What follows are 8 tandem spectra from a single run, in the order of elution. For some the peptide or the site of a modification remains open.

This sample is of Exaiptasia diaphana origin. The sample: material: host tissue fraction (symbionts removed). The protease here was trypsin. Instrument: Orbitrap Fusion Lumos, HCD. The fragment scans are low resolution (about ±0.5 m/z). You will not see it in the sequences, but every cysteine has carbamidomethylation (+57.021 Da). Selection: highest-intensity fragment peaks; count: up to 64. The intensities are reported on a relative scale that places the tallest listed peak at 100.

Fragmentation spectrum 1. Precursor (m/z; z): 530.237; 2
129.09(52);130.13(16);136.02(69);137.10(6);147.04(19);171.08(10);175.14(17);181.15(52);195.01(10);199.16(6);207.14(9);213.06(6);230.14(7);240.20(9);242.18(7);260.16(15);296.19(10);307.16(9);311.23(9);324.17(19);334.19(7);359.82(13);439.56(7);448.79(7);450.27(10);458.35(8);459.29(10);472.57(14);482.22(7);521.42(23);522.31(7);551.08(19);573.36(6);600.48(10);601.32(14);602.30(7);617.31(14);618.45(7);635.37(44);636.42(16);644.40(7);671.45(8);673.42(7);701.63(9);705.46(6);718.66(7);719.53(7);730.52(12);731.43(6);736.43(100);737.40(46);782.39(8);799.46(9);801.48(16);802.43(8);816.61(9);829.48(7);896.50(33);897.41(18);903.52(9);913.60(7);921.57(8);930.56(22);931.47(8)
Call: YCTGQQFR
Chance of being right: 95%
Formula: C45H66N14O14S | Matched intensity: 35% | Backbone bonds with an ion: 6 of 7 | From protein: WSC domain-containing protein (A0A913XL14) | Precursor neutral mass: 1058.459 Da
Interpreted peaks:
129.09(52) ?;130.13(16) ?;136.02(69) ?;137.10(6) ?;147.04(19) ?;171.08(10) ?;175.14(17) y1;181.15(52) ?;195.01(10) ?;199.16(6) ?;207.14(9) ?;213.06(6) ?;230.14(7) ?;240.20(9) ?;242.18(7) ?;260.16(15) ?;296.19(10) a2;307.16(9) ?;311.23(9) ?;324.17(19) b2;334.19(7) ?;359.82(13) ?;439.56(7) ?;448.79(7) y7(2+);450.27(10) y3;458.35(8) ?;459.29(10) ?;472.57(14) ?;482.22(7) b4;521.42(23) p-H2O(2+);522.31(7) ?;551.08(19) ?;573.36(6) ?;600.48(10) ?;601.32(14) ?;602.30(7) ?;617.31(14) ?;618.45(7) ?;635.37(44) y5;636.42(16) y5 13C;644.40(7) ?;671.45(8) ?;673.42(7) ?;701.63(9) ?;705.46(6) ?;718.66(7) ?;719.53(7) ?;730.52(12) ?;731.43(6) ?;736.43(100) y6;737.40(46) y6 13C;782.39(8) ?;799.46(9) ?;801.48(16) ?;802.43(8) ?;816.61(9) ?;829.48(7) ?;896.50(33) y7;897.41(18) y7 13C;903.52(9) ?;913.60(7) ?;921.57(8) ?;930.56(22) ?;931.47(8) ?

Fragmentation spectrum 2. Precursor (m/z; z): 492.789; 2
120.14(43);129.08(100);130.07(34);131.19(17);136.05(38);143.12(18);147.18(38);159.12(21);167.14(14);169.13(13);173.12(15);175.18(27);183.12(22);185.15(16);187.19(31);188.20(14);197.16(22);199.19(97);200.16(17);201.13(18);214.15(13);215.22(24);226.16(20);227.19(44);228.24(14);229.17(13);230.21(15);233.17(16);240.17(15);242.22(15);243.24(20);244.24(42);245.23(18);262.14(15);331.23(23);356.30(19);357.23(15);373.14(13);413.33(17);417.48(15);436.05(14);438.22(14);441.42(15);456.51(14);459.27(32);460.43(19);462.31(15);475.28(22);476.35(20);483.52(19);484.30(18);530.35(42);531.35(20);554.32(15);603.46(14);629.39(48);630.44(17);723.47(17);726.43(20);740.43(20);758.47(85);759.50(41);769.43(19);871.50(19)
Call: LLEVAGASPK
Chance of being right: 99%
Formula: C44H77N11O14 | Matched intensity: 47% | Backbone bonds with an ion: 8 of 9 | From protein: Alanine--glyoxylate aminotransferase (A0A913XT10) | Precursor neutral mass: 983.563 Da
Interpreted peaks:
120.14(43) ?;129.08(100) y1-H2O;130.07(34) ?;131.19(17) ?;136.05(38) ?;143.12(18) ?;147.18(38) y1;159.12(21) ?;167.14(14) ?;169.13(13) ?;173.12(15) ?;175.18(27) ?;183.12(22) ?;185.15(16) ?;187.19(31) ?;188.20(14) ?;197.16(22) ?;199.19(97) a2;200.16(17) ?;201.13(18) ?;214.15(13) ?;215.22(24) ?;226.16(20) y2-H2O;227.19(44) b2;228.24(14) ?;229.17(13) ?;230.21(15) y5(2+);233.17(16) ?;240.17(15) ?;242.22(15) ?;243.24(20) ?;244.24(42) y2;245.23(18) ?;262.14(15) ?;331.23(23) y3;356.30(19) b3;357.23(15) ?;373.14(13) ?;413.33(17) ?;417.48(15) ?;436.05(14) ?;438.22(14) ?;441.42(15) ?;456.51(14) ?;459.27(32) y5;460.43(19) ?;462.31(15) ?;475.28(22) ?;476.35(20) ?;483.52(19) ?;484.30(18) ?;530.35(42) y6;531.35(20) y6 13C;554.32(15) ?;603.46(14) ?;629.39(48) y7;630.44(17) y7 13C;723.47(17) b8-H2O;726.43(20) ?;740.43(20) y8-H2O;758.47(85) y8;759.50(41) y8 13C;769.43(19) ?;871.50(19) y9

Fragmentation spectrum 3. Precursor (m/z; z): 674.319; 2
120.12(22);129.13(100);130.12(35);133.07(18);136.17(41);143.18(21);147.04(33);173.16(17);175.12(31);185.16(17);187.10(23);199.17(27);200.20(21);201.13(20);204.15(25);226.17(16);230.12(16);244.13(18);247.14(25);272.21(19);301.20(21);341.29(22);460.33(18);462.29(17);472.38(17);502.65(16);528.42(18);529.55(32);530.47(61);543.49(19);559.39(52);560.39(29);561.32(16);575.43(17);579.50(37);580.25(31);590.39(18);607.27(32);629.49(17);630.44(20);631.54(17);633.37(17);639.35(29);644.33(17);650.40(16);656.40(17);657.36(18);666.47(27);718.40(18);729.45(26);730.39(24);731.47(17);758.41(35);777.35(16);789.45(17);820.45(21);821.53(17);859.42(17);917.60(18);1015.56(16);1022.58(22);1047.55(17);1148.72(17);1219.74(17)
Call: QALQNMSQNEGK
Chance of being right: 40%
Could also be: RELEEMEQQR (5%)
Precursor neutral mass: 1346.623 Da
Interpreted peaks, taking the likeliest candidate:
120.12(22) ?;129.13(100) y1-H2O;130.12(35) ?;133.07(18) ?;136.17(41) ?;143.18(21) ?;147.04(33) y1;173.16(17) ?;175.12(31) ?;185.16(17) ?;187.10(23) y2-NH3;199.17(27) ?;200.20(21) ?;201.13(20) ?;204.15(25) y2;226.17(16) ?;230.12(16) ?;244.13(18) ?;247.14(25) ?;272.21(19) ?;301.20(21) ?;341.29(22) ?;460.33(18) ?;462.29(17) ?;472.38(17) ?;502.65(16) ?;528.42(18) ?;529.55(32) ?;530.47(61) ?;543.49(19) ?;559.39(52) ?;560.39(29) ?;561.32(16) ?;575.43(17) y5;579.50(37) ?;580.25(31) ?;590.39(18) ?;607.27(32) ?;629.49(17) ?;630.44(20) ?;631.54(17) ?;633.37(17) ?;639.35(29) ?;644.33(17) y6-H2O;650.40(16) ?;656.40(17) ?;657.36(18) ?;666.47(27) ?;718.40(18) ?;729.45(26) ?;730.39(24) ?;731.47(17) ?;758.41(35) ?;777.35(16) ?;789.45(17) ?;820.45(21) ?;821.53(17) ?;859.42(17) ?;917.60(18) ?;1015.56(16) b9;1022.58(22) ?;1047.55(17) ?;1148.72(17) y10;1219.74(17) y11

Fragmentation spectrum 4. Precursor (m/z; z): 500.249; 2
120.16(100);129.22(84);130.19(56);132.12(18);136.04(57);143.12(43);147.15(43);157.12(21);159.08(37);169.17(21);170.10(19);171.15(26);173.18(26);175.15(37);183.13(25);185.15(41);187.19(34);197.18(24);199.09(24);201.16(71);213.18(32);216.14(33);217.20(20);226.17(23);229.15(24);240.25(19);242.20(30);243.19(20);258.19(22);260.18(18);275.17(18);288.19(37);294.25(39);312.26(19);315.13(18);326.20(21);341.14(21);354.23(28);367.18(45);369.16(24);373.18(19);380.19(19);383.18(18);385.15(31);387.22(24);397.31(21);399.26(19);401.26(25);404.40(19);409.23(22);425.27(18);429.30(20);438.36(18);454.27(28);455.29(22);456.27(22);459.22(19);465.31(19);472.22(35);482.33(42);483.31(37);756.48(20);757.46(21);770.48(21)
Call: no confident match
Precursor neutral mass: 998.483 Da

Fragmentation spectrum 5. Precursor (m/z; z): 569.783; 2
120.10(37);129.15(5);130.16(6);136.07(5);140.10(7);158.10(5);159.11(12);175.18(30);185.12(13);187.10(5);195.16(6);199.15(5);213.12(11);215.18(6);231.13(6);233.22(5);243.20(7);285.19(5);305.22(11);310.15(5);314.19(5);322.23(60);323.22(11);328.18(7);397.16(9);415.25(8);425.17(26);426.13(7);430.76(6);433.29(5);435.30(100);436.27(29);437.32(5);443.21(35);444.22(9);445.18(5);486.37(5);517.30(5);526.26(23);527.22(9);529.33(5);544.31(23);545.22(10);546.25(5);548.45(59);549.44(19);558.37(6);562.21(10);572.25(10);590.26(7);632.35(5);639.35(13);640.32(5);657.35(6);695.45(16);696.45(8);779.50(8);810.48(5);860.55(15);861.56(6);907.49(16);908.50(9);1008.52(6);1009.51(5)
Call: not identified
Precursor neutral mass: 1137.551 Da

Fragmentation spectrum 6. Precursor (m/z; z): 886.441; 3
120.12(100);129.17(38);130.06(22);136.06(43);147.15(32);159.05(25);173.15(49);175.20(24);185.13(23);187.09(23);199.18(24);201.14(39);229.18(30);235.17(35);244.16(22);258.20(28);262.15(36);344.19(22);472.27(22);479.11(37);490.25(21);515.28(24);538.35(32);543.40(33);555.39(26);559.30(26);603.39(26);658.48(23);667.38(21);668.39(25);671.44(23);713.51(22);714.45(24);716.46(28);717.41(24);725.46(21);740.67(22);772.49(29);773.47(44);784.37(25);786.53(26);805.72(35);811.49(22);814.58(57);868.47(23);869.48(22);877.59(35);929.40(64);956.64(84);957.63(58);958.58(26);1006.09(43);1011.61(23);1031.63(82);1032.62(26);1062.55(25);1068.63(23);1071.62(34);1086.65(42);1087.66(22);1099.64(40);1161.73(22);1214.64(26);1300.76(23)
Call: not identified
Precursor neutral mass: 2656.301 Da

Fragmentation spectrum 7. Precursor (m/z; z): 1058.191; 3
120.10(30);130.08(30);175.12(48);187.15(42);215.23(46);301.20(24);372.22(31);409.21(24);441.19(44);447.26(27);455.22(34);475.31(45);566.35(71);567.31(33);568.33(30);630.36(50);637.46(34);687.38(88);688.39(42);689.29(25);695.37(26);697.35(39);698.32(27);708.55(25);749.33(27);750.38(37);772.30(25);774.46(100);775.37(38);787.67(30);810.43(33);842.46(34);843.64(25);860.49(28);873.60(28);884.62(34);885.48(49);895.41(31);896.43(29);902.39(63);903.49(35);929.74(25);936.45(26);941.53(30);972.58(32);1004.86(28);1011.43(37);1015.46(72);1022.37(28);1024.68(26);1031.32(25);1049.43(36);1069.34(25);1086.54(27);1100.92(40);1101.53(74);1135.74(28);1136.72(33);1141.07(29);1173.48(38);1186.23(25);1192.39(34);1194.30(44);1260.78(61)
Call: SNVATISLWPGPVNTEFVSSALQSPDANDR
Chance of being right: 90%
Formula: C138H214N38O48 | Matched intensity: 36% | Backbone bonds with an ion: 13 of 29 | From protein: Dehydrogenase/reductase SDR family member 1 (A0A913XAE8) | Precursor neutral mass: 3171.551 Da
Interpreted peaks:
120.10(30) imm(F);130.08(30) ?;175.12(48) y1;187.15(42) ?;215.23(46) ?;301.20(24) b3;372.22(31) b4;409.21(24) ?;441.19(44) ?;447.26(27) ?;455.22(34) ?;475.31(45) y4;566.35(71) ?;567.31(33) ?;568.33(30) ?;630.36(50) ?;637.46(34) ?;687.38(88) y6;688.39(42) y6 13C;689.29(25) ?;695.37(26) ?;697.35(39) ?;698.32(27) ?;708.55(25) ?;749.33(27) ?;750.38(37) ?;772.30(25) ?;774.46(100) y7;775.37(38) y7 13C;787.67(30) ?;810.43(33) ?;842.46(34) ?;843.64(25) ?;860.49(28) ?;873.60(28) ?;884.62(34) ?;885.48(49) ?;895.41(31) ?;896.43(29) ?;902.39(63) y8;903.49(35) y8 13C;929.74(25) ?;936.45(26) ?;941.53(30) ?;972.58(32) b9;1004.86(28) ?;1011.43(37) ?;1015.46(72) y9;1022.37(28) ?;1024.68(26) ?;1031.32(25) ?;1049.43(36) ?;1069.34(25) ?;1086.54(27) y10;1100.92(40) y21(2+);1101.53(74) ?;1135.74(28) ?;1136.72(33) ?;1141.07(29) ?;1173.48(38) y11;1186.23(25) ?;1192.39(34) ?;1194.30(44) y22(2+);1260.78(61) y12

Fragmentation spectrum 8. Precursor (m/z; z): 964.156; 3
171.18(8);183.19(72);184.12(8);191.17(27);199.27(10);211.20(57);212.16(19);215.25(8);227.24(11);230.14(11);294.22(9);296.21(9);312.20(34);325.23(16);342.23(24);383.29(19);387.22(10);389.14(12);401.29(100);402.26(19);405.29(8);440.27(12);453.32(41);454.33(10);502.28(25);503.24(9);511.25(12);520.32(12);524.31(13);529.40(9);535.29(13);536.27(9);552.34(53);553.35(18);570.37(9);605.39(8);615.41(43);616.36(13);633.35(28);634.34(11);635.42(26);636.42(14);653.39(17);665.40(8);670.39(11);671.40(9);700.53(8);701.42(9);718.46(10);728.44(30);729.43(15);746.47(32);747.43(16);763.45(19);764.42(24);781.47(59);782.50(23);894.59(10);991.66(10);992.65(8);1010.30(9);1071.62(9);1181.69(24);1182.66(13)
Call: VAETGEDGLEELVDELNDGKILYAGIK
Chance of being right: 25%
Precursor neutral mass: 2889.446 Da
Interpreted peaks:
171.18(8) b2;183.19(72) ?;184.12(8) ?;191.17(27) ?;199.27(10) ?;211.20(57) ?;212.16(19) ?;215.25(8) ?;227.24(11) ?;230.14(11) ?;294.22(9) ?;296.21(9) ?;312.20(34) ?;325.23(16) ?;342.23(24) ?;383.29(19) b4-H2O;387.22(10) ?;389.14(12) ?;401.29(100) b4;402.26(19) b4 13C;405.29(8) ?;440.27(12) b5-H2O;453.32(41) y8(2+);454.33(10) ?;502.28(25) ?;503.24(9) ?;511.25(12) ?;520.32(12) ?;524.31(13) ?;529.40(9) ?;535.29(13) ?;536.27(9) ?;552.34(53) ?;553.35(18) ?;570.37(9) ?;605.39(8) ?;615.41(43) ?;616.36(13) ?;633.35(28) ?;634.34(11) ?;635.42(26) ?;636.42(14) ?;653.39(17) ?;665.40(8) ?;670.39(11) ?;671.40(9) ?;700.53(8) ?;701.42(9) ?;718.46(10) ?;728.44(30) ?;729.43(15) ?;746.47(32) ?;747.43(16) ?;763.45(19) ?;764.42(24) ?;781.47(59) ?;782.50(23) ?;894.59(10) ?;991.66(10) ?;992.65(8) ?;1010.30(9) y18(2+);1071.62(9) ?;1181.69(24) ?;1182.66(13) ?